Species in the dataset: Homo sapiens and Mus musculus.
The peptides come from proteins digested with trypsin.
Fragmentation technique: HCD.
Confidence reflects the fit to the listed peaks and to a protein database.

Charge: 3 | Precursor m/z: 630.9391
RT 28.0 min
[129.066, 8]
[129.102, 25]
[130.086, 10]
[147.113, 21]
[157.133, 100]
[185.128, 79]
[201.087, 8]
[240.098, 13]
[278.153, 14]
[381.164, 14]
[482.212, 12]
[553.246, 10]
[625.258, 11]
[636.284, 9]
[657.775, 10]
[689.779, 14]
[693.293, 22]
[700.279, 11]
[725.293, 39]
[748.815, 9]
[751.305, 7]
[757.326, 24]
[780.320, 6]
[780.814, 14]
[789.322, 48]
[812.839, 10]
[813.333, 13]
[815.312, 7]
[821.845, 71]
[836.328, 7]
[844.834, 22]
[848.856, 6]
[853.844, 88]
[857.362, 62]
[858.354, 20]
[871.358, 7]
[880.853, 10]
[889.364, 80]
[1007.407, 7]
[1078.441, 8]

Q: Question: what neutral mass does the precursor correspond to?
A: Applying (m/z − 1.00728) × 3 yields 1889.795 Da.

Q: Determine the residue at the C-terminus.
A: It is lysine (K).

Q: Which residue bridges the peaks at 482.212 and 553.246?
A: A gap of 71.034 fits alanine (A), residue mass 71.037.

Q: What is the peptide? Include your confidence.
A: LAEQAERYDDM[Oxidation]ATCMK
Confidence: near certain
Could also be: -

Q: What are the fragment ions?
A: a2 = 157.133 | y14^2 = 853.844 | y15^2 = 889.364 | b2 = 185.128 | y14-CH4SO^2 = 821.845 | y15-CH4SO^2 = 857.362 | y13^2 = 789.322 | y12^2 = 725.293 | y1-H2O = 129.102 | y13-CH4SO^2 = 757.326 | y12-CH4SO^2 = 693.293 | y14-H2O^2 = 844.834 | y1 = 147.113 | y2 = 278.153 | y3 = 381.164 | y11^2 = 689.779 | y13-NH3^2 = 780.814 | y4 = 482.212 | y10^2 = 625.258 | y6 = 700.279 | y15-NH3^2 = 880.853 | y1-NH3 = 130.086 | y11-CH4SO^2 = 657.775 | y5 = 553.246 | y6-CH4SO = 636.284 | internal AE = 201.087 | y7 = 815.312 | y13-H2O^2 = 780.320

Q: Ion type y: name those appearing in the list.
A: y1, y2, y3, y4, y5, y6, y7, y10, y11, y12, y13, y14 and y15.